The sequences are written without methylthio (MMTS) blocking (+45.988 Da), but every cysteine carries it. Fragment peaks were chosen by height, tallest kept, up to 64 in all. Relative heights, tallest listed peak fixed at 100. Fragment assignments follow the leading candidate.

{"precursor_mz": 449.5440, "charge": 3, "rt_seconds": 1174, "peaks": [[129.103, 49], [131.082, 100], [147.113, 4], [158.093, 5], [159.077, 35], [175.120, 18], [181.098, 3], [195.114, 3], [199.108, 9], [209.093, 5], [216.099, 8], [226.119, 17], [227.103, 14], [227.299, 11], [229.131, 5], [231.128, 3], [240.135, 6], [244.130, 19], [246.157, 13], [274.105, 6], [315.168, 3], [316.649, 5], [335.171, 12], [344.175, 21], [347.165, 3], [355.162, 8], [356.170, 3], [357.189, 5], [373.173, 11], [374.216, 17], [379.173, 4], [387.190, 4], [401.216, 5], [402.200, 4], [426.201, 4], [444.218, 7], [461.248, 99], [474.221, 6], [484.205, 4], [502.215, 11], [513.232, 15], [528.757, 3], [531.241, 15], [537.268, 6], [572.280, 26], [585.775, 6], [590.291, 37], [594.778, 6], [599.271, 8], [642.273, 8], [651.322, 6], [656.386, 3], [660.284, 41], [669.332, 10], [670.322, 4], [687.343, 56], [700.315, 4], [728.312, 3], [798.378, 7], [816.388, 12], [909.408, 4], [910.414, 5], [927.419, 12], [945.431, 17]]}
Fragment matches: a2 131.082, y1-NH3 158.093, b2 159.077, y1 175.120, internal EP-CO 199.108, internal EP-H2O 209.093, internal SQ 216.099, internal EP 227.103, y2-NH3 229.131, y4^2+ 231.128, internal DK 244.130, y2 246.157, b3 274.105, internal ADK 315.168, y6-H2O^2+ 335.171, y6^2+ 344.175, internal DKE-H2O 355.162, y3-NH3 357.189, internal DKE 373.173, y3 374.216, b7^2+ 379.173, internal KEE 387.190, b4 402.200, y4-NH3 444.218, y4 461.248, internal DKEE 502.215, b5-H2O 513.232, y9-NH3^2+ 528.757, b5 531.241, y9^2+ 537.268, y5-H2O 572.280, y10-H2O^2+ 585.775, y5 590.291, y10^2+ 594.778, b6-H2O 642.273, b6 660.284, y6-H2O 669.332, y6-NH3 670.322, y6 687.343, y7-H2O 798.378, y7 816.388, y8-H2O 927.419, y8 945.431
Top hit: SADKEEPESQAR (almost certain, 99%)
Molecular formula: C53H87N17O24
Calculated mass: 1345.6110 Da
Error: -0.6 ppm
Intensity explained: 82%
Bond coverage: 10 of 11
Measured neutral mass: 1345.610 Da
Stretches of unproven order: S1-A2

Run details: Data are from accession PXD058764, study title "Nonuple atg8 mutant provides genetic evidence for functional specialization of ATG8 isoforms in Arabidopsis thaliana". The sample analysed here came from Arabidopsis thaliana. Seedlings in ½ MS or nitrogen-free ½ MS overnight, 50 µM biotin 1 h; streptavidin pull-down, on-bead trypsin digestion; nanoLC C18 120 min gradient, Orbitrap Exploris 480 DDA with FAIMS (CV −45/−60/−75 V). Recorded for this sample: strain: Col-0; material: seedlings, 7-day-old; extract: streptavidin pull-down of biotinylated proteins, on-bead trypsin digest. The proteins underwent trypsin digestion. The peptide ions were fragmented by HCD; the mass spectrometer was Orbitrap Exploris 480.